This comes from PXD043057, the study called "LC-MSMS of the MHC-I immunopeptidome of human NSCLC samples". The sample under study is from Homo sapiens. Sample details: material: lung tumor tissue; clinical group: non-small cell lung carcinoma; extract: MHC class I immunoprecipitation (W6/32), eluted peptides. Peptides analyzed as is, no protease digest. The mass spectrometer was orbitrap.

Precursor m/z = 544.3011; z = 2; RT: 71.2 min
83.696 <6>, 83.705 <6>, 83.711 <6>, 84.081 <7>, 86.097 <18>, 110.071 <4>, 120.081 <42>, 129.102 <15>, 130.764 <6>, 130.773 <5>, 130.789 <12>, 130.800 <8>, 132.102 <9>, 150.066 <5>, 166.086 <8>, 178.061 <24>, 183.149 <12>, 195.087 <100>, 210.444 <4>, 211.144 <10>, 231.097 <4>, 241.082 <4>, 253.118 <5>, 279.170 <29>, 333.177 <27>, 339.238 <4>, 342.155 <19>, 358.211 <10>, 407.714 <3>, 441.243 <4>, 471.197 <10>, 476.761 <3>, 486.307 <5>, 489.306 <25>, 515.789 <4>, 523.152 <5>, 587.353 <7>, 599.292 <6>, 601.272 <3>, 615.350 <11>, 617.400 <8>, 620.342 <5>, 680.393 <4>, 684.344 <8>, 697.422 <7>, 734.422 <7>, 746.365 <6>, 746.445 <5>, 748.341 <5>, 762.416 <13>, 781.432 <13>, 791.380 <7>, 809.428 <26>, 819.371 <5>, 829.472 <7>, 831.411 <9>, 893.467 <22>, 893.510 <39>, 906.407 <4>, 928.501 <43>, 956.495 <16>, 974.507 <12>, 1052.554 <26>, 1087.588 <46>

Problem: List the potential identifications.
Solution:
1) GHFEKPLFL 99%

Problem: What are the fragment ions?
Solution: 132.102 is y1; 279.170 is y2; 489.306 is y4; 617.400 is y5; 746.445 is y6; 893.510 is y7; 515.789 is y8^2; 195.087 is b2; 342.155 is b3; 471.197 is b4; 599.292 is b5; 809.428 is b7; 956.495 is b8; 781.432 is a7; 928.501 is a8; 1087.588 is precursor; 183.149 is int. PL-CO; 211.144 is int. PL; 339.238 is int. KPL; 358.211 is int. PLF; 486.307 is int. KPLF; 84.081 is immonium K-NH3; 86.097 is immonium L/I; 110.071 is immonium H; 120.081 is immonium F

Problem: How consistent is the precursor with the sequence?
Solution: Computed m/z 544.3004, giving +1.3 ppm error.

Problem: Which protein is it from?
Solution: Patatin-like phospholipase domain-containing protein 6 (PNPLA6, Q8IY17), residues 197 to 205 (other genes whose proteins hold it: 1).